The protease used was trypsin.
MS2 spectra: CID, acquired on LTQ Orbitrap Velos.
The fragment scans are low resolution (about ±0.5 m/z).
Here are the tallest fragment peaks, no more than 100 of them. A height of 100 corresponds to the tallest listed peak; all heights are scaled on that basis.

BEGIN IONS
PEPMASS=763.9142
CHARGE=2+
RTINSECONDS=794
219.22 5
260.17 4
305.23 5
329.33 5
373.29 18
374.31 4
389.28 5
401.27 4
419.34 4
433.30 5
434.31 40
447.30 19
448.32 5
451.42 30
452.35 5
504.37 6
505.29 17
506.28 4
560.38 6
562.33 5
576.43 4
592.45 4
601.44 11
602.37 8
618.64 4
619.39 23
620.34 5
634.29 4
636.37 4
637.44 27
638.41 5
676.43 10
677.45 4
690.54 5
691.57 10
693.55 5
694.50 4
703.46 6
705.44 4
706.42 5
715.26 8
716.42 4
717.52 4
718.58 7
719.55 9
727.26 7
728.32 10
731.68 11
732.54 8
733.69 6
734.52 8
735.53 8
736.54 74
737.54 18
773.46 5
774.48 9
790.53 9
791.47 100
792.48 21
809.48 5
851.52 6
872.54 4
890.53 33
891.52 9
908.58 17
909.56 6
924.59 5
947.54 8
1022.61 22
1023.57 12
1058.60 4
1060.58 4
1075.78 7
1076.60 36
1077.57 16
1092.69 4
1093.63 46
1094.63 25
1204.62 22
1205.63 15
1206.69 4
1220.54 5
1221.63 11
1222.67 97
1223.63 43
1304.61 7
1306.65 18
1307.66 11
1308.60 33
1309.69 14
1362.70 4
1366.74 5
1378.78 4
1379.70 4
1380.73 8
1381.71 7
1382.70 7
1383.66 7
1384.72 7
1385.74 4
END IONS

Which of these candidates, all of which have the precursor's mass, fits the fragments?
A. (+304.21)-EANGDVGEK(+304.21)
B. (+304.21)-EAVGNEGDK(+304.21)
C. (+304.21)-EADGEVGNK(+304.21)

Option A.

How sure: 99%
Peaks accounted for:
- y1, 451.42
- y3, 637.44
- y4, 736.54
- y5, 851.52
- y6, 908.58
- y7, 1022.61
- y8, 1093.63
- b1, 434.31
- b2, 505.29
- b3, 619.39
- b4, 676.43
- b5, 791.47
- b6, 890.53
- b7, 947.54
- b8, 1076.60
- y1-H2O, 433.30
- y2-H2O, 562.33
- y4-H2O, 718.58
- y4-NH3, 719.55
- b3-H2O, 601.44
- b5-H2O, 773.46
- b5-NH3, 774.48
- b6-H2O, 872.54
- b8-H2O, 1058.60
- y1 iso1, 452.35
- b2 iso1, 506.28
- y3 iso1, 638.41
- b4 iso1, 677.45
- y4 iso1, 737.54
- b5 iso1, 792.48
- y6 iso1, 909.56
- y7 iso1, 1023.57
- b8 iso1, 1077.57
- y8 iso1, 1094.63